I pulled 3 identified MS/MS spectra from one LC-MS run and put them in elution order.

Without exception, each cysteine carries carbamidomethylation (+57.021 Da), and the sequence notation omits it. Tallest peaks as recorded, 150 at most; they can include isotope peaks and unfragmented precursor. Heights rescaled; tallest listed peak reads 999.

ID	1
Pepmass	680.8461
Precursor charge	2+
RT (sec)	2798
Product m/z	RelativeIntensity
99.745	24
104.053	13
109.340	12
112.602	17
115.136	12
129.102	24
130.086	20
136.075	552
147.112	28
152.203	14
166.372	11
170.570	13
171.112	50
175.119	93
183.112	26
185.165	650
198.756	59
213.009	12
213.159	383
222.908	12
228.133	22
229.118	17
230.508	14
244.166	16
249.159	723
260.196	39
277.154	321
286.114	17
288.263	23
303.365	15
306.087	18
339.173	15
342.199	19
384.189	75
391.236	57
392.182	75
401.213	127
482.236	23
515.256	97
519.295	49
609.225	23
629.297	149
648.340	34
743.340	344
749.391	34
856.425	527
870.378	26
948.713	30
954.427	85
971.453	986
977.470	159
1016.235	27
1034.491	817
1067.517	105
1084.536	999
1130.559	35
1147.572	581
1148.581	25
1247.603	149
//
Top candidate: IYIDLNNNPER (confidence 99%)
Theoretical neutral mass: 1359.6783 Da
Error: -0.5 ppm
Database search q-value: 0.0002
Organism: Schistosoma mansoni
Fragment ions: Imm-Y at 136.075, y1 at 175.119, int(LN) at 228.133, int(ID) at 229.118, a2 at 249.159, b2 at 277.154, int(IDL) at 342.199, y3-NH3 at 384.189, int(YID) at 392.182, y3 at 401.213, y4 at 515.256, y5 at 629.297, y6 at 743.340, y7 at 856.425, y8-NH3 at 954.427, y8 at 971.453, y9-NH3 at 1067.517, y9 at 1084.536, y10 at 1247.603
Probably co-isolated: IVLGGGNTEQMLK, 2+, precursor 680.37. Ions: y1 at 147.112, b2 at 213.159, y2 at 260.196, y3 at 391.236, y4 at 519.295, y5 at 648.340, y9 at 977.470, y10 at 1034.491, y11 at 1147.572

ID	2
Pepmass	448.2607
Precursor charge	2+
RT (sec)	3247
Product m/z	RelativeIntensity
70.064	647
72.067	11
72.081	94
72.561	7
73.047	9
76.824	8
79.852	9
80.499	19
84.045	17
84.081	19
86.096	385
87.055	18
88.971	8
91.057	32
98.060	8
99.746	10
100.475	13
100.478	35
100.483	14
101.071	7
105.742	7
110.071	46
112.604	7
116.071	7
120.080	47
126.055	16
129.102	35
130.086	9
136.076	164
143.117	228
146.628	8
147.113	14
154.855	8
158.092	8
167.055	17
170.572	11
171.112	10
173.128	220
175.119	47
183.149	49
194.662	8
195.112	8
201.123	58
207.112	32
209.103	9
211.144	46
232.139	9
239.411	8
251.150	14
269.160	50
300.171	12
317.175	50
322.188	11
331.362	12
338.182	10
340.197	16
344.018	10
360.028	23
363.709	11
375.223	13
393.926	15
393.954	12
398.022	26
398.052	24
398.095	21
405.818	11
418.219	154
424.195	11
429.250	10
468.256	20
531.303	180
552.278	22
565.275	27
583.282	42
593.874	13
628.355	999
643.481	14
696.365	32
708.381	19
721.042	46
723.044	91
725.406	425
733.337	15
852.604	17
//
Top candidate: GLPPLWGR (confidence 99%)
Theoretical neutral mass: 894.5076 Da
Error: -0.8 ppm
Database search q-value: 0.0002
Organism: Schistosoma mansoni
Fragment ions: Imm-P at 70.064, Imm-L/I at 86.096, a2 at 143.117, y1-NH3 at 158.092, b2 at 171.112, y1 at 175.119, int(LP-CO) at 183.149, int(PP) at 195.112, int(LP) at 211.144, y2 at 232.139, int(LW) at 300.171, y3 at 418.219, y4 at 531.303, y5 at 628.355, y6-NH3 at 708.381, y6 at 725.406

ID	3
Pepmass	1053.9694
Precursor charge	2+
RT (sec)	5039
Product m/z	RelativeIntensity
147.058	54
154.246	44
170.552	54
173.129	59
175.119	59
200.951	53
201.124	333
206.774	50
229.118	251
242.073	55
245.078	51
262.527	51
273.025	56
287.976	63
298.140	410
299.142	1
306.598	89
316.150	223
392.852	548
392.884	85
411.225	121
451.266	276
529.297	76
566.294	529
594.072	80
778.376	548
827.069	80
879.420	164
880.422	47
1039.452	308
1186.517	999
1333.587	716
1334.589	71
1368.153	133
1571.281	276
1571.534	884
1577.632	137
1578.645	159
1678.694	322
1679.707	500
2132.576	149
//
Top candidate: DLSITDEFFCTPDDLYR (confidence 99%)
Theoretical neutral mass: 2105.9252 Da
Error: -0.4 ppm
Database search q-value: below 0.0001
Organism: Schistosoma mansoni
Fragment ions: y1 at 175.119, a2 at 201.124, b2 at 229.118, int(DE) at 245.078, b3-H2O at 298.140, b3-H2O+i at 299.142, b3 at 316.150, b4-H2O at 411.225, y3 at 451.266, y4 at 566.294, y6 at 778.376, y7 at 879.420, y7+i at 880.422, y8 at 1039.452, y9 at 1186.517, y10 at 1333.587, y10+i at 1334.589, y13 at 1678.694, y13+i at 1679.707

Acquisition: In terms of species, the sample is from Schistosoma mansoni. Recorded for this sample: material: esophageal fragment of adult worm; time: adult, 45 days after mouse infection. Proteolytic enzyme: trypsin. Recorded on Q Exactive HF.